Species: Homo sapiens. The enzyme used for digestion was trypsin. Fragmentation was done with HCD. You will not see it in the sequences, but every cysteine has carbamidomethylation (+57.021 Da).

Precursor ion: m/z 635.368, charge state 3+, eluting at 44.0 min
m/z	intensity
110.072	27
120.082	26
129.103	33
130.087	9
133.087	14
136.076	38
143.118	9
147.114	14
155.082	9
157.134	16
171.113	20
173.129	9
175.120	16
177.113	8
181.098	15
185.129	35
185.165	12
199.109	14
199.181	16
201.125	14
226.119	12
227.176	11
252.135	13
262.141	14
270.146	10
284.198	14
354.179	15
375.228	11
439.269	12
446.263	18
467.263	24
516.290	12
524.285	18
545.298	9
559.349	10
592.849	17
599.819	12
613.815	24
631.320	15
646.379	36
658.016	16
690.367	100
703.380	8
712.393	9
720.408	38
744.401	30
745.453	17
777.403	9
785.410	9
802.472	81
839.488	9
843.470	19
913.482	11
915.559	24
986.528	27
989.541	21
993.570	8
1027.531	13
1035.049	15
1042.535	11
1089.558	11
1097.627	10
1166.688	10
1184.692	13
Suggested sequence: GPQALGPVPTAIGVSIAIDK, probability 99%
PTMs: none
Chemical formula: C86H146N22O26
Calculated mass: 1903.0779 Da
Matched intensity: 40%
Backbone bonds with an ion: 14 of 19
Organism: Homo sapiens
Precursor neutral mass: 1903.082 Da
Labelled peaks:
110.072	27	none
120.082	26	none
129.103	33	y(1)-H2O
130.087	9	y(1)-NH3
133.087	14	none
136.076	38	none
143.118	9	none
147.114	14	y(1)
155.082	9	b(2)
157.134	16	none
171.113	20	none
173.129	9	none
175.120	16	none
177.113	8	none
181.098	15	none
185.129	35	none
185.165	12	none
199.109	14	none
199.181	16	none
201.125	14	none
226.119	12	none
227.176	11	none
252.135	13	int PTA-H2O
262.141	14	y(2)
270.146	10	int PTA
284.198	14	none
354.179	15	b(4)
375.228	11	y(3)
439.269	12	a(5)
446.263	18	y(4)
467.263	24	b(5)
516.290	12	none
524.285	18	b(6)
545.298	9	none
559.349	10	y(5)
592.849	17	y(12)++
599.819	12	none
613.815	24	none
631.320	15	none
646.379	36	y(6)
658.016	16	none
690.367	100	none
703.380	8	b(8)-NH3
712.393	9	none
720.408	38	b(8)
744.401	30	none
745.453	17	y(7)
777.403	9	none
785.410	9	none
802.472	81	y(8)
839.488	9	none
843.470	19	none
913.482	11	none
915.559	24	y(9)
986.528	27	none
989.541	21	b(11)
993.570	8	none
1027.531	13	none
1035.049	15	none
1042.535	11	none
1089.558	11	none
1097.627	10	none
1166.688	10	y(12)-H2O
1184.692	13	y(12)